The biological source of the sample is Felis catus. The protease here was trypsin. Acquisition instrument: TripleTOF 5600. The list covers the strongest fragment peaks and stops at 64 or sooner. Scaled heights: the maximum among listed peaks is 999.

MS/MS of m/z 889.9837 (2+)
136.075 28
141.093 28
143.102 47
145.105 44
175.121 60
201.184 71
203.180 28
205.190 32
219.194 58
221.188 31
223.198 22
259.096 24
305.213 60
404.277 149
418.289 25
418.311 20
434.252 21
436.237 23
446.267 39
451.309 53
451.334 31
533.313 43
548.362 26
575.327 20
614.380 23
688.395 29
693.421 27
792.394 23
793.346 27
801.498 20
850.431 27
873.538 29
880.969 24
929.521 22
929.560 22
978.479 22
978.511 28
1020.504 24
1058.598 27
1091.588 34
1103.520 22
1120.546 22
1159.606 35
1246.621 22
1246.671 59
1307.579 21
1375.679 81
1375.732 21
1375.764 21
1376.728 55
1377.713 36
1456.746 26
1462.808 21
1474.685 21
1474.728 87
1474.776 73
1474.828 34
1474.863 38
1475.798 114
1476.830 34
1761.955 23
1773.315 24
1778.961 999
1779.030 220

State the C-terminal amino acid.
That is arginine (R).

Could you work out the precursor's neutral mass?
Applying (m/z − 1.00728) × 2 yields 1777.953 Da.

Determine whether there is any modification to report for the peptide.
Yes. Modification list: an iTRAQ 8-plex tag on the N-terminus.

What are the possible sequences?
(itraq8)-VESTEQLIEIASR, confident, 99%

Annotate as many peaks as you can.
y1 +R 175.121, y4 +IAS 446.267, y5 +E 575.327, y6 +I 688.395, y7 +L 801.498, y8 +Q 929.560, y9 +E 1058.598, y11 +ST 1246.671, y12 +E 1375.732, b1 +(itraq8)-V 404.277, b2 +E 533.313, b5 +STE 850.431, b6 +Q 978.511, b7 +L 1091.588, tag ion 305.213

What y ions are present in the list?
y1, y4, y5, y6, y7, y8, y9, y11 and y12.

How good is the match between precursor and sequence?
The deviation from the calculated m/z of 889.9937 is -11.2 ppm.